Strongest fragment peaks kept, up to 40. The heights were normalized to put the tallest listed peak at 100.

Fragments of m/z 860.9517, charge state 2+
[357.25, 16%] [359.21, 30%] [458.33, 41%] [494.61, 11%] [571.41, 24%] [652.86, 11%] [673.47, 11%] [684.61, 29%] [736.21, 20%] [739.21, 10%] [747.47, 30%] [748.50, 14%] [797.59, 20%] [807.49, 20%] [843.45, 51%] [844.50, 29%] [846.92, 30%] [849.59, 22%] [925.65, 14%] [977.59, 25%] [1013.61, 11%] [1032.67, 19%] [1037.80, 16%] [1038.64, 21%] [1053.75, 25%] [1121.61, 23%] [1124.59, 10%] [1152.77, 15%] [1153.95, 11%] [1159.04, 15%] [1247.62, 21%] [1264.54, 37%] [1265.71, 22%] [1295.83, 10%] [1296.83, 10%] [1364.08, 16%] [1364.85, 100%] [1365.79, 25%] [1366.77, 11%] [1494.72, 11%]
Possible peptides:
- NLNGVM[+15.9949]VAVAELLSM[+15.9949]K (prob. 90%)
Elemental formula: C73H129N19O24S2
Precursor mass error: -0.6 ppm
Backbone bonds with an ion: 4 of 15
From protein: Histone-lysine N-methyltransferase 2D (KMT2D, O14686)
Location: 4795-4810
Observed mass: 1719.889 Da
Order not fixed by the main ion series: N1-L2, N3-V7, A8-V9, E11-K16
Explained peaks: y_14^2 747.47; y_9 977.59; b_8-18 797.59; y_7 807.49; y_6 736.21

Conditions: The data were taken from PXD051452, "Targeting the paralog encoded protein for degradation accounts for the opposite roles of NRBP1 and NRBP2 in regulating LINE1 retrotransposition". The sample material stems from Homo sapiens. The sample: strain: MCF-7; material: cells; extract: immunoprecipitate, in-gel trypsin digest. The proteins underwent trypsin digestion. Fragment tolerance: 0.5 m/z.